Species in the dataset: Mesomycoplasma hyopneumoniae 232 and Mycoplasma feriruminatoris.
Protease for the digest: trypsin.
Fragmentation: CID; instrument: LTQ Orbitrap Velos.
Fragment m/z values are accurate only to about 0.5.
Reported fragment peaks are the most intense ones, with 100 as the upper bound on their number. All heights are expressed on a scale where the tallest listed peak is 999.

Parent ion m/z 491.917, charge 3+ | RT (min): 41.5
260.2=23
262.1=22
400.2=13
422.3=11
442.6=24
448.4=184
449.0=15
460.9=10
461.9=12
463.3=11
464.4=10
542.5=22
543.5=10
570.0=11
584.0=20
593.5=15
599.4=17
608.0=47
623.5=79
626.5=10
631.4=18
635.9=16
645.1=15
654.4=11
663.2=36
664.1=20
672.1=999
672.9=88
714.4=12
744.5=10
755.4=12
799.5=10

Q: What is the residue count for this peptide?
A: 12 residues in total.

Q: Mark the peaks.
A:
260.2	y2 +IK
623.5	y10++
672.1	y11++ +P
448.4	y11+++
608.0	b10++

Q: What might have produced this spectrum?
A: MPERSELNQEIK [99%]

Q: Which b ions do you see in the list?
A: b10.

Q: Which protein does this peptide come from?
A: Small ribosomal subunit protein uS4 (rpsD, Q5ZZW4, Mesomycoplasma hyopneumoniae), residues 184 to 195.